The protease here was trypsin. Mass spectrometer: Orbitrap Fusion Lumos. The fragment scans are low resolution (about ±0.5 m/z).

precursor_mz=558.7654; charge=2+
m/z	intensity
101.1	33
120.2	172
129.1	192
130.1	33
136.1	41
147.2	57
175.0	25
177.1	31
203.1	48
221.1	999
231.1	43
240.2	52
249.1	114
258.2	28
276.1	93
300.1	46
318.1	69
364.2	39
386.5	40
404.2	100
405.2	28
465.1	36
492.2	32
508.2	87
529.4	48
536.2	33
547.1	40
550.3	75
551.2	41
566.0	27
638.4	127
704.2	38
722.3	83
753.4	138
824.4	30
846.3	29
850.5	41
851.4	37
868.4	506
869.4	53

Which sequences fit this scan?
TFDDSFKEK - 99%

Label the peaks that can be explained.
221.1,a2
868.4,y7
129.1,y1-H2O
120.2,imm. F
753.4,y6
638.4,y5
249.1,b2
404.2,y3
276.1,y2
508.2,y8++
147.2,y1
869.4,y7 isotope
231.1,b2-H2O
850.5,y7-H2O
364.2,b3
824.4,b7-NH3
405.2,y3 isotope
258.2,y2-H2O

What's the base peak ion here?
The ion a2 gives the peak at m/z 221.1; it corresponds to the first 2 residues (TF), charge 1+, minus CO.

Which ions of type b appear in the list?
b2 and b3.